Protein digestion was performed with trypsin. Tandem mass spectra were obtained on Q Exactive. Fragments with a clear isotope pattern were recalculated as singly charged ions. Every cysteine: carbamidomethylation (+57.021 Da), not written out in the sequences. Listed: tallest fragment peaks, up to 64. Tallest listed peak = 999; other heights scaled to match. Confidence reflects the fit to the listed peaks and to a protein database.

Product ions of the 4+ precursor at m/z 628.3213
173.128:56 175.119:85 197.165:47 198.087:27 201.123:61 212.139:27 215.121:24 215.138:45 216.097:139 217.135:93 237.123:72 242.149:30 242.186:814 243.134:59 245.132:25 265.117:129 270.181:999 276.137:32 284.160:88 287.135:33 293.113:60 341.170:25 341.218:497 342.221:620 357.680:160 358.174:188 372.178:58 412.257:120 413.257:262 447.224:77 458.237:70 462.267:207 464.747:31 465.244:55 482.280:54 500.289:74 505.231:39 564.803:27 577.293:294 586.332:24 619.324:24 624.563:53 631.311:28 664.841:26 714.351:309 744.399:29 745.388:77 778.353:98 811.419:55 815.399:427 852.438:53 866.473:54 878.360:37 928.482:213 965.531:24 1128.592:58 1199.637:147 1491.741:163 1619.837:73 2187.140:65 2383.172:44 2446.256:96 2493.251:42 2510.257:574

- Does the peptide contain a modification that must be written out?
  Yes, list oxidation on M7.

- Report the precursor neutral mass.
  2509.256 Da, found by subtracting 1.00728 from the m/z and multiplying the difference by 4.

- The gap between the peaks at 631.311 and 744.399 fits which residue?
  Gap: 113.088 | Match: leucine or isoleucine (L/I) | Residue mass: 113.084

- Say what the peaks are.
  175.12 → y1
357.68 → y6²⁺
372.18 → int LEE
462.27 → y4
464.75 → y8²⁺
564.80 → y10²⁺
577.29 → y5
631.31 → b5
664.84 → y12²⁺
714.35 → y6
744.40 → b6
815.40 → y7
928.48 → y8
1128.59 → y10
1199.64 → y11
1491.74 → y13
1619.84 → y14
2510.26 → parent

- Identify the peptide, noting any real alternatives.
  {"KMLEEIM(ox)KYEASILTHDSSIR": "good", "KM(ox)LEEIMKYEASILTHDSSIR": "speculative"}

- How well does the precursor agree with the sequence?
  Error in ppm: +0.2 (calculated m/z 628.3212).